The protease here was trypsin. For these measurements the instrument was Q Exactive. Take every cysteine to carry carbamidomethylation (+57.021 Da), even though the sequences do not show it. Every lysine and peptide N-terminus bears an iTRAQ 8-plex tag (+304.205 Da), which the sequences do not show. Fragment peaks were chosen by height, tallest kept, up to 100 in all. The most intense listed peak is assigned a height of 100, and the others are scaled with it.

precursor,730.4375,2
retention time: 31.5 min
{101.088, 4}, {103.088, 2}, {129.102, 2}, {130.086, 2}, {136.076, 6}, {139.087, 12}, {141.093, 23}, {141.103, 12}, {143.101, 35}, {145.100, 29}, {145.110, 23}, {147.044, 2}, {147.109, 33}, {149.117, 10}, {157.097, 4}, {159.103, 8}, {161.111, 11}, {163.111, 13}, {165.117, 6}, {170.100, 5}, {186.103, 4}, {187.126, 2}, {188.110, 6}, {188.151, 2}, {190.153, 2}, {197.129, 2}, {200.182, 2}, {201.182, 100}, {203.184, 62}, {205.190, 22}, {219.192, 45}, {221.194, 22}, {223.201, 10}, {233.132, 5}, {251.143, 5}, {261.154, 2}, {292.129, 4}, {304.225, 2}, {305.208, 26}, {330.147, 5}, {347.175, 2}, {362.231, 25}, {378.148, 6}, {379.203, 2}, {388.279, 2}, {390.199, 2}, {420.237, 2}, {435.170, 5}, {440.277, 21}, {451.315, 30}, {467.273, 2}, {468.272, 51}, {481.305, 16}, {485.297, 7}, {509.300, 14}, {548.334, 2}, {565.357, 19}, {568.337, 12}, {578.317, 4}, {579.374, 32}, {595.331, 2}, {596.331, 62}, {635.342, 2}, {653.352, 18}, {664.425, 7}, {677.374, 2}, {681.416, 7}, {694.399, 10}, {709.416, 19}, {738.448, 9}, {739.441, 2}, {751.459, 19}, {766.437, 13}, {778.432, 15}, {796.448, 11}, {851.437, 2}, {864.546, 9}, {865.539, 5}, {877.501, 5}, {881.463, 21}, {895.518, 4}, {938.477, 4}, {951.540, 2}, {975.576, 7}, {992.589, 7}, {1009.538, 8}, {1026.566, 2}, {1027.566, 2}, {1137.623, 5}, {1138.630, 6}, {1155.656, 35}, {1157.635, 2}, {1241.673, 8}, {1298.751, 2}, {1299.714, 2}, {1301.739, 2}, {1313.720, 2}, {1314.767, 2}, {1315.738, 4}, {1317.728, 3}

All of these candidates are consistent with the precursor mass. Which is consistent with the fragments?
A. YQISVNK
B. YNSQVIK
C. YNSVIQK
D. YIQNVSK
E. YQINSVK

A. Tally of matched b and y ions: 11 for A, 3 for B, 4 for C, 5 for D and 7 for E.

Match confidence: 0.99
Peak identities:
596.33 → b2
468.27 → b1
451.32 → y1
305.21 → cleaved tag
440.28 → a1
751.46 → y4
565.36 → y2
709.42 → b3
778.43 → b4-18
568.34 → a2
796.45 → b4
864.55 → y5
681.42 → a3
975.58 → y6-17
664.43 → y3
992.59 → y6
136.08 → immonium Y
877.50 → b5-18
895.52 → b5
578.32 → b2-18
548.33 → y2-17